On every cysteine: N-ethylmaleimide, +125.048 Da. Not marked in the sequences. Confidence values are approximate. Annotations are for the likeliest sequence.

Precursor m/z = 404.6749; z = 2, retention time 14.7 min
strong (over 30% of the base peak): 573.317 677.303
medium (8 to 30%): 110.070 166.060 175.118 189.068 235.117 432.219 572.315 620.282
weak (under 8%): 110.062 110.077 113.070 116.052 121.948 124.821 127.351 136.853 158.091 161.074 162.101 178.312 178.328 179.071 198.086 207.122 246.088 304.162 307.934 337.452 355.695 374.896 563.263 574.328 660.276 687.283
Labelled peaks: 175.118: y1, 304.162: y2, 432.219: y3, 563.263: y4, 620.282: y5, 677.303: y6, 189.068: b2, 246.088: b3, 158.091: y1-NH3, 660.276: y6-NH3, 161.074: a2
ID: MGGMQER, secure
PTMs: none; Formula: C30H53N11O11S2; Calculated monoisotopic mass: 807.3367 Da; Intensity explained: 52%; Cleavages seen: 6 of 6; Measured neutral mass: 807.335 Da; Peptide ends: one end was not made by the enzyme

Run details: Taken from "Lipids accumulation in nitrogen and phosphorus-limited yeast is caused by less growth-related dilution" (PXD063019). Species listed for the study: Yarrowia lipolytica and Rhodotorula toruloides. Recorded for this sample: strain: IFO0880; material: cells; method: label-free data-dependent acquisition, Orbitrap Fusion Lumos. Enzyme used for proteolysis: trypsin. For these spectra the fragmentation method was HCD.